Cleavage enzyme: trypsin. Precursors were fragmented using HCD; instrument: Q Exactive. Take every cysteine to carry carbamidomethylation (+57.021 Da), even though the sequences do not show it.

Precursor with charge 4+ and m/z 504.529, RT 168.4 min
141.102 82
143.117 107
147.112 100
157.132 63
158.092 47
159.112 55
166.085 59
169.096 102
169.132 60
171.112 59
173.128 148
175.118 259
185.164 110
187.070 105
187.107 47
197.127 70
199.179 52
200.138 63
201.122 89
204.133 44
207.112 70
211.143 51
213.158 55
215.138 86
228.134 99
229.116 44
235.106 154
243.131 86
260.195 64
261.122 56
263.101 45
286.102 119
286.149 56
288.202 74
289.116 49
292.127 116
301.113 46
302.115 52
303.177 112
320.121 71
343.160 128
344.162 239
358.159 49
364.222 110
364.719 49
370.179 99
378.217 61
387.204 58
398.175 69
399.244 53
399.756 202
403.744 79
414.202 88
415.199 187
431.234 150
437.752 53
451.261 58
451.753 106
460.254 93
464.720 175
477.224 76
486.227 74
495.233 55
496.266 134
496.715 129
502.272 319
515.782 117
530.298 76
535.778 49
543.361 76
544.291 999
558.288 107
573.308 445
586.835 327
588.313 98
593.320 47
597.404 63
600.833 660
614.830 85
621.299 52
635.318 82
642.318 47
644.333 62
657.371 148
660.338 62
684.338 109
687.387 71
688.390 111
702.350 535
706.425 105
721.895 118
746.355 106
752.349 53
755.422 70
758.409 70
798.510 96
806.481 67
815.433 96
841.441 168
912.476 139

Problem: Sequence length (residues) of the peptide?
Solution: 18 residues long.

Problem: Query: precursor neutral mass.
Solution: Applying (m/z − 1.00728) × 4 yields 2014.087 Da.

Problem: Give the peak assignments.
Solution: y1 175.118, y2 303.177, y3 431.234, y4 502.272, y5 573.308, y6 702.350, y7 815.433, b7 755.422, b7^2 378.217, b8^2 451.753, b9^2 515.782, b10^2 544.291, b11^2 600.833, b12^2 657.371, b13^2 721.895, y1-NH3 158.092, y2-NH3 286.149, y6-H2O 684.338, b10-NH3^2 535.778, b17-NH3^2 912.476, int. GL-CO 143.117, int. GL 171.112, int. PL 211.143, int. IE-CO 215.138, int. IE 243.131

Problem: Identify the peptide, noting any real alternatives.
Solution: PGRPHPLFQGLIEAAQQR
Confidence: 0.99